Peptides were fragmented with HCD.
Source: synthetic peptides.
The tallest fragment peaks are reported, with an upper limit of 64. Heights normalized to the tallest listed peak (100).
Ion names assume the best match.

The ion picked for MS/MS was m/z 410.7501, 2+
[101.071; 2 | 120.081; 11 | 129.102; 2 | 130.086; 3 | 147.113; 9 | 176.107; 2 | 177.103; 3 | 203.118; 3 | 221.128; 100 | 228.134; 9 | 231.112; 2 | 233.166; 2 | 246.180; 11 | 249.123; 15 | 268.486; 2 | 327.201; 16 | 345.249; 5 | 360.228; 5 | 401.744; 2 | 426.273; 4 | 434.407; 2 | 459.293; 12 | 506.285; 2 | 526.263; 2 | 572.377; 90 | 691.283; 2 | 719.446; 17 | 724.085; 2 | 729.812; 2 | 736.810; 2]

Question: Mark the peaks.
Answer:
147.113,y(1)
246.180,y(2)
345.249,y(3)
459.293,y(4)
572.377,y(5)
719.446,y(6)
360.228,y(6)²⁺
249.123,b(2)
129.102,y(1)-H2O
130.086,y(1)-NH3
231.112,b(2)-H2O
221.128,a(2)
401.744,prec-H2O²⁺
228.134,int(LN)
327.201,int(LNV)
426.273,int(LNVV)
120.081,Imm-F

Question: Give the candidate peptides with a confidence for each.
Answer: TFLNVVK, probability 99%

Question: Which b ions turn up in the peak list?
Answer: b2.

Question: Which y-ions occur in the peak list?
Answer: y1, y2, y3, y4, y5 and y6.

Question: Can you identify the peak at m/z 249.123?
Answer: The signal at m/z 249.123 is annotated b(2): the first 2 residues (TF), charge 1+.

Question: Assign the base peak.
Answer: Peak at m/z 221.128, assigned a(2): the first 2 residues (TF), charge 1+, minus CO.